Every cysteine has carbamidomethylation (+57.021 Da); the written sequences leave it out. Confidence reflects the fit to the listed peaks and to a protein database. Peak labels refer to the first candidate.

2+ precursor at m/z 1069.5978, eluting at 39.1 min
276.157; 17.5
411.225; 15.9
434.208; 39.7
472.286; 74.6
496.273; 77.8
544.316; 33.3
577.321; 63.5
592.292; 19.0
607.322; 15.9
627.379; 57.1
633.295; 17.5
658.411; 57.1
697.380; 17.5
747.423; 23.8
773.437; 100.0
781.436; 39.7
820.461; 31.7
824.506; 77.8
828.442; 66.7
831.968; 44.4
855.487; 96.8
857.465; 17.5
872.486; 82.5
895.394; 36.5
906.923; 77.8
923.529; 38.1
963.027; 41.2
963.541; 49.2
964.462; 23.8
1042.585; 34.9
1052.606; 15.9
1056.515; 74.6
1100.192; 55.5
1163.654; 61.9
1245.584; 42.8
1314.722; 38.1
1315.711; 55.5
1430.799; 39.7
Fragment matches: 276.157 = y2 | 411.225 = b4-H2O | 577.321 = y5 | 747.423 = y7 | 781.436 = b15 2+ | 831.968 = b16 2+ | 855.487 = y16 2+ | 923.529 = b18-NH3 2+ | 1163.654 = b11 | 1314.722 = y12 | 1430.799 = b14-H2O
Leading candidate: LTVDAPVKPELVEGITSIEK
Certainty: 90%
Modifications: none; Monoisotopic mass: 2137.1882 Da; Error: -3.3 ppm; Intensity explained: 27%; Bond coverage: 7 of 19; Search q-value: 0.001

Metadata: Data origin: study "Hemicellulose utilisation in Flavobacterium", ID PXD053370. Species of origin: Flavobacterium sp. F52. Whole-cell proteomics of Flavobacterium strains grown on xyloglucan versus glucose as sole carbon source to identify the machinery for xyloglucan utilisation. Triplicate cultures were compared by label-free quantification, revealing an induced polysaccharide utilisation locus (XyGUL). Sample details: strain: DSM2064 (UW101); material: whole cells; medium: minimal A medium with glucose. Protease: trypsin. The mass spectrometer was Orbitrap Fusion.